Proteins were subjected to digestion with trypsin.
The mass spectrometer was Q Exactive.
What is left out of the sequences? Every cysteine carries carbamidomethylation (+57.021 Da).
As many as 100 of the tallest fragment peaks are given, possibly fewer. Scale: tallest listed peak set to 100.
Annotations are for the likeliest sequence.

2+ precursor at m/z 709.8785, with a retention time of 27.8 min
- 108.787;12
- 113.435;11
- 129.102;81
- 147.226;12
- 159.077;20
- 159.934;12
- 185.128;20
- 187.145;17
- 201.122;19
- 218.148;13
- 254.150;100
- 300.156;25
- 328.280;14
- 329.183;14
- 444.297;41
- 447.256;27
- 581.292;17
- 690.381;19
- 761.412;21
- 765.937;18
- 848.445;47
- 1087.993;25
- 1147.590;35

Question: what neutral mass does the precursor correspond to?
Take the m/z, subtract 1.00728, multiply what remains by 2, and you get 1417.742 Da.

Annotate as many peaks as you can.
ion	m/z
y1-H2O+	129.102
b2+	159.077
int(IA)	185.128
y2-NH3+	201.122
y2+	218.148
b3-H2O+	254.150
int(IAD)	300.156
y3-NH3+	329.183
y4+	447.256
y6+	690.381
y7+	761.412
y8+	848.445
y11+	1147.590

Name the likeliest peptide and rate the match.
GTIADISADKTQAK
ID confidence: 99%
Other contenders: nothing close

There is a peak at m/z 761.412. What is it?
m/z: 761.412 | Ion: y7+ | Description: the last 7 residues (ADKTQAK), charge 1+

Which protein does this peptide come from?
Uncharacterized protein (FUT82_09705, A0AAE6IU15, Treponema phagedenis), residues 190 to 203 (not unique: other genes encoding it, 1).